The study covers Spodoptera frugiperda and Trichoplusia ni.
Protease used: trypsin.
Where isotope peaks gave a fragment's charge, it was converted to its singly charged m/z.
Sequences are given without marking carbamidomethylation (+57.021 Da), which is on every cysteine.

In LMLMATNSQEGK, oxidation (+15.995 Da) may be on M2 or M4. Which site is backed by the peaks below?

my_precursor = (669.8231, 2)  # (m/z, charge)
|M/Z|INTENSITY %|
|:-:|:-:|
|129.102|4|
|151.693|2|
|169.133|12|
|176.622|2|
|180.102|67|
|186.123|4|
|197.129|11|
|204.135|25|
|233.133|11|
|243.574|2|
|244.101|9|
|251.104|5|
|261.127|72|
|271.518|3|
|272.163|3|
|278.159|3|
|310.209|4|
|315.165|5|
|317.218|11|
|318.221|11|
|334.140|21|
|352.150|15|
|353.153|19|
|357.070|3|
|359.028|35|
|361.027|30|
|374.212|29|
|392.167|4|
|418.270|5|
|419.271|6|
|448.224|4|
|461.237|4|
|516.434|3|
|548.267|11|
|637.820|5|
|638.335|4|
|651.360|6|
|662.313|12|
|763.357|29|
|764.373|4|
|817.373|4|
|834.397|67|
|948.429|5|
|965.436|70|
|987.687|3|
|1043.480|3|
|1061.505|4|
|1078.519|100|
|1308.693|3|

The modification is assigned to M2: LM[+15.9949]LMATNSQEGK. M2 accounts for b2 at 261.127, y9 at 965.436 and y10 at 1078.519, which M4 cannot do.

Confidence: very strong, 99%
Peak assignments: 204.135 [y2], 461.237 [y4], 548.267 [y5], 662.313 [y6], 763.357 [y7], 834.397 [y8], 965.436 [y9], 1078.519 [y10], 261.127 [b2], 374.212 [b3], 129.102 [y1-H2O], 186.123 [y2-H2O], 315.165 [y3-H2O], 817.373 [y8-NH3], 1061.505 [y10-NH3], 197.129 [b2-CH4SO], 233.133 [a2], 392.167 [int(M[+15.9949]LM)]